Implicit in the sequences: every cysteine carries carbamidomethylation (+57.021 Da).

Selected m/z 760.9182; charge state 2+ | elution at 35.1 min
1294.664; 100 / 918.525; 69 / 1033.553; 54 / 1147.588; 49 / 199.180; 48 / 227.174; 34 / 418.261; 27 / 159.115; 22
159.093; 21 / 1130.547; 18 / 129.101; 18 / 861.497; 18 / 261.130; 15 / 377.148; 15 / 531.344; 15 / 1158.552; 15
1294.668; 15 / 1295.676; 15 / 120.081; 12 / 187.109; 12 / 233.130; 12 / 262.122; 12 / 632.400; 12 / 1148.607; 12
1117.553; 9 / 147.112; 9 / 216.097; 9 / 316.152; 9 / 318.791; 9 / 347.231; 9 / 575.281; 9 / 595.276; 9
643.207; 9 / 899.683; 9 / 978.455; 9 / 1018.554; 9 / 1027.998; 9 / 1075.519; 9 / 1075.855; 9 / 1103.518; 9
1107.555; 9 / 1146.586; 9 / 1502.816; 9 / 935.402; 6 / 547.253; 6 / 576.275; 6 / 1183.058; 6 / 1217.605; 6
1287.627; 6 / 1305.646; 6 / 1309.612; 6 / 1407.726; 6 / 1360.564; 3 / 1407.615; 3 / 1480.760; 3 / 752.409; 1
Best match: LIFNDGTQTLASLK
Estimated confidence: almost certain
PTMs: none
Molecular formula: C68H113N17O22
Theoretical neutral mass: 1519.8246 Da
Intensity explained: 59%
Cleavages seen: 11 of 13
Organism: Actinidia chinensis
Measured neutral mass: 1519.822 Da
Explained peaks: 120.081 -> imm. F; 129.101 -> y1-H2O; 147.112 -> y1; 199.180 -> a2; 227.174 -> b2; 347.231 -> y3; 418.261 -> y4; 531.344 -> y5; 632.400 -> y6; 752.409 -> precursor-NH3^2; 861.497 -> y8; 918.525 -> y9; 1033.553 -> y10; 1130.547 -> y11-NH3; 1147.588 -> y11; 1294.664 -> y12; 1295.676 -> y12 M+1; 1407.726 -> y13

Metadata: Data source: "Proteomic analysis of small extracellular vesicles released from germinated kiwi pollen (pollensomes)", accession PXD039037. Species: Actinidia chinensis. Recorded for this sample: material: extracellular vesicles from pollen; treatment: germinated pollen; medium: germination medium (10% sucrose, boric acid, calcium nitrate). enzyme=trypsin. MS/MS acquired on TripleTOF 6600.